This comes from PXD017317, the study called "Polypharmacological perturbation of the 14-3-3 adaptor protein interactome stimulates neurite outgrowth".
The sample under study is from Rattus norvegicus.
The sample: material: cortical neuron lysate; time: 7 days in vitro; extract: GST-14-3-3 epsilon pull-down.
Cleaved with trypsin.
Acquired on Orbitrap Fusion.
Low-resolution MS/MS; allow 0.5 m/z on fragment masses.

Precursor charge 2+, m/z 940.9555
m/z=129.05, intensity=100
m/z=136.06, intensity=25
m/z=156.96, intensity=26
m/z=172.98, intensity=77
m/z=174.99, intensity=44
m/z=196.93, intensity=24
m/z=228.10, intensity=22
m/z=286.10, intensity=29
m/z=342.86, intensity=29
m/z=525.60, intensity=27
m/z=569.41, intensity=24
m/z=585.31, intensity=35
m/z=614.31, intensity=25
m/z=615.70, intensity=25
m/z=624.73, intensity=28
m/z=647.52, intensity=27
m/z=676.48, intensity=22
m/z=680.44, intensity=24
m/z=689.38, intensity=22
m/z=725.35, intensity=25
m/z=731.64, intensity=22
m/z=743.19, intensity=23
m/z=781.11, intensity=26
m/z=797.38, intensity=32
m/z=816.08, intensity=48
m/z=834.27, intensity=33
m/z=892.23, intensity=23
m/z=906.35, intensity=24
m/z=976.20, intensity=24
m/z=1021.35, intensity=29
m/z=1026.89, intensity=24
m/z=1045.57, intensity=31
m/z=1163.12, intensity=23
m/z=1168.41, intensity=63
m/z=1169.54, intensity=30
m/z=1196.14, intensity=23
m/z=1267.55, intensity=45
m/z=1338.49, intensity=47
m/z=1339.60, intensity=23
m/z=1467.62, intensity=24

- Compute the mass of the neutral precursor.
  The value is 1879.896 Da, the product of (m/z − 1.00728) and 2.

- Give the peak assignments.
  {"y1": 174.99, "y7": 906.35, "y8": 1021.35, "y9": 1168.41, "y10": 1267.55, "y11": 1338.49, "y12": 1467.62, "b2": 172.98, "b3": 286.10, "b6": 614.31, "b14++": 797.38, "y1-H2O": 156.96, "y12-H2O++": 725.35, "y9 13C": 1169.54, "y11 13C": 1339.60}

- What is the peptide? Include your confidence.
  - TALKEAVFDDDMEQLR, 0.99

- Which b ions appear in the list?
  b2, b3, b6 and b14.